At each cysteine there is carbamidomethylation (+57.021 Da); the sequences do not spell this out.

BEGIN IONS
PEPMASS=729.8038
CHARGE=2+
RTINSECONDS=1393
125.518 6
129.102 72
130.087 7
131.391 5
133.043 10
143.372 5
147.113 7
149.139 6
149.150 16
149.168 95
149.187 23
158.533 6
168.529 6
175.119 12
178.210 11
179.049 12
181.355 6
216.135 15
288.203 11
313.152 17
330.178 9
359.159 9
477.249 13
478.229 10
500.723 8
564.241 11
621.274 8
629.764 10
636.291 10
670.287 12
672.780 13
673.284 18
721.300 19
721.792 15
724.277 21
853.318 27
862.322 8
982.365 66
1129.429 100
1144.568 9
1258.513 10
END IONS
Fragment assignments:
mz,ion
147.113,y1
564.241,y4
724.277,y5
853.318,y6
982.365,y7
1129.429,y8
672.780,y10++
330.178,b3
477.249,b4
129.102,y1-H2O
130.087,y1-NH3
313.152,b3-NH3
359.159,b6-H2O++
721.300,prec-NH3++
216.135,int SK
133.043,immonium C(cam)
673.284,y10++ isotope
Peptide candidates:
#1 NSKFEECCQEK | 99%
Molecular formula: C58H91N17O23S2 | Calculated monoisotopic mass: 1457.5915 Da | Matched intensity: 58% | Cleavages seen: 7 of 10 | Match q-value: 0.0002 | Species: Macaca mulatta | Residues whose order the peaks leave open: S2-K3, C8-E10

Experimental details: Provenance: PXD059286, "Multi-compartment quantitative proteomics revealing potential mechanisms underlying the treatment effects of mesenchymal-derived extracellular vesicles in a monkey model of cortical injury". Source organism: Macaca mulatta. Conditions of this sample: material: depleted plasma; health: cortical injury of primary motor cortex; time: 14 days after injury (before second infusion). Protein digestion was performed with trypsin. The measurements used Orbitrap Fusion Lumos as the mass spectrometer and HCD for fragmentation.